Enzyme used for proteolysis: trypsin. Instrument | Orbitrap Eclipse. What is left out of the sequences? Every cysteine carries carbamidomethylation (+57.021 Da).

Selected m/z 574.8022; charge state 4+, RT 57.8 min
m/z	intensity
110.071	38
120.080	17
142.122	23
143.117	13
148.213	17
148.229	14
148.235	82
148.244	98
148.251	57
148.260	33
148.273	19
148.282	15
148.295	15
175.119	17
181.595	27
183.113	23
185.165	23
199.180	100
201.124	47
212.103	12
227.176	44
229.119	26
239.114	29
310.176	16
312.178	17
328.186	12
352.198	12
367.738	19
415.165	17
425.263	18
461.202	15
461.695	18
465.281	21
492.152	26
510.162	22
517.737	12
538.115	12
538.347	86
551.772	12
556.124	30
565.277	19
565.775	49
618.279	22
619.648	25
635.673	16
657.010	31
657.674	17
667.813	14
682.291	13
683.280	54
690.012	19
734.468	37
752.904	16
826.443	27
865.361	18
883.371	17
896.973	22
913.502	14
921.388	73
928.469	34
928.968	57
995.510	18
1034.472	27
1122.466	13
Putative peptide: EVVLGM(ox)FYLHDQNPVLLHR (prob. 99%)
PTMs: oxidation on M6
Error: -1.6 ppm
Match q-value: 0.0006
Protein's organism: Homo sapiens
Observed mass: 2295.180 Da
Residues whose order the peaks leave open: E1-V2, G5-M6, Y8-N13, P14-V15
Peak annotations:
110.071	38	imm H
120.080	17	imm F
142.122	23	?
143.117	13	?
148.213	17	?
148.229	14	?
148.235	82	?
148.244	98	?
148.251	57	?
148.260	33	?
148.273	19	?
148.282	15	?
148.295	15	?
175.119	17	y(1)
181.595	27	?
183.113	23	?
185.165	23	?
199.180	100	?
201.124	47	a(2)
212.103	12	?
227.176	44	?
229.119	26	b(2)
239.114	29	?
310.176	16	b(3)-H2O
312.178	17	y(2)
328.186	12	b(3)
352.198	12	?
367.738	19	y(6) 2+
415.165	17	?
425.263	18	y(3)
461.202	15	?
461.695	18	?
465.281	21	?
492.152	26	?
510.162	22	?
517.737	12	?
538.115	12	?
538.347	86	y(4)
551.772	12	?
556.124	30	?
565.277	19	?
565.775	49	?
618.279	22	?
619.648	25	?
635.673	16	?
657.010	31	y(16) 3+
657.674	17	?
667.813	14	?
682.291	13	?
683.280	54	?
690.012	19	?
734.468	37	y(6)
752.904	16	y(12) 2+
826.443	27	y(13) 2+
865.361	18	?
883.371	17	?
896.973	22	?
913.502	14	?
921.388	73	?
928.469	34	y(15) 2+
928.968	57	y(15) 2+ isotope
995.510	18	?
1034.472	27	?
1122.466	13	?